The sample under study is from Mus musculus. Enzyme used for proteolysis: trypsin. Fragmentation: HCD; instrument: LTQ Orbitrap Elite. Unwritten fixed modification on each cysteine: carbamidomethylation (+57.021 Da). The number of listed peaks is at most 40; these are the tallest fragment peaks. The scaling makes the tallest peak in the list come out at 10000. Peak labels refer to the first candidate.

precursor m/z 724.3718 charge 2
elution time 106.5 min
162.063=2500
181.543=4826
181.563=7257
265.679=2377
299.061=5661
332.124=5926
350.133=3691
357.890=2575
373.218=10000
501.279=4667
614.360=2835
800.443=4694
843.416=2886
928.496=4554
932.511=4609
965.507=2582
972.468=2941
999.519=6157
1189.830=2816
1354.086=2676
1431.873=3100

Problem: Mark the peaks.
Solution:
y3 +PTR	373.218
y4 +Q	501.279
y5 +L	614.360
y6 +W	800.443
y7 +Q	928.496
b3 +DSF	350.133
b3-H2O	332.124

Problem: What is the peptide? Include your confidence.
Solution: DSFVAQWLQPTR 99%

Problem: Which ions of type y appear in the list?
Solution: y3, y4, y5, y6 and y7.

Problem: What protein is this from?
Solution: 2'-5'-oligoadenylate synthase-like protein 1 (Oasl1, Q8VI94), residues 16 to 27.